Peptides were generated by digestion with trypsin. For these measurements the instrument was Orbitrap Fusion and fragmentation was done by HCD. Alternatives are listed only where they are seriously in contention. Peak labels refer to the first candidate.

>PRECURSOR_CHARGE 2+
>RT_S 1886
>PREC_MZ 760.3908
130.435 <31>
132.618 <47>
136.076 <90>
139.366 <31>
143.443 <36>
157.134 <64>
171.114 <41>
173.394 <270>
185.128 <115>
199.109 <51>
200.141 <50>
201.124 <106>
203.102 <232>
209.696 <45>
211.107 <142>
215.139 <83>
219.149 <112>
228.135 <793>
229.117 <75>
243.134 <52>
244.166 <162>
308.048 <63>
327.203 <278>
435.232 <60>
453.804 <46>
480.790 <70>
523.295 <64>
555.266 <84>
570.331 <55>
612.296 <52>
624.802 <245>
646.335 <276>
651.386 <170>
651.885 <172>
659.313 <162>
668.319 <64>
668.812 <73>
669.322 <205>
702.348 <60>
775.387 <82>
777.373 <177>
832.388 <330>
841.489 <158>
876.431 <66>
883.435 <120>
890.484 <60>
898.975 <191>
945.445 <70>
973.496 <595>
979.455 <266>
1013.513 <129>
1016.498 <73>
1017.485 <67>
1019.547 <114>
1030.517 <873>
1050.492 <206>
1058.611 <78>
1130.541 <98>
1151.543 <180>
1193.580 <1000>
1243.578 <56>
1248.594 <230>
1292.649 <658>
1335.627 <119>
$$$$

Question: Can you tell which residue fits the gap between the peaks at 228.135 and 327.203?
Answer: A residue mass of 99.068, that of valine (V), matches the observed gap of 99.068.

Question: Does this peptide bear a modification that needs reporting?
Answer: Negative.

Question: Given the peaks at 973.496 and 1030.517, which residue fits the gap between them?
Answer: The separation is 57.021, consistent with glycine (G) at residue mass 57.021.

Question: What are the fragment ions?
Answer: 435.232: y_3; 646.335: y_5; 777.373: y_6; 973.496: y_8; 1030.517: y_9; 1193.580: y_10; 1292.649: y_11; 228.135: b_2; 327.203: b_3; 702.348: y_12-NH3++; 211.107: b_2-NH3; 200.141: a_2; 136.076: imm Y

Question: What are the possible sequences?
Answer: VQVYGPVMPNPYR
Posterior probability: 0.99

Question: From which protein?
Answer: Bacterial membrane protein YfhO (FEAC_09650, A0A0D8FVE5), residues 527 to 539.

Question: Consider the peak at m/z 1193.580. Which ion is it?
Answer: The peak at m/z 1193.580 is assigned to y_10, which represents the last 10 residues (YGPVMPNPYR), charge 1+.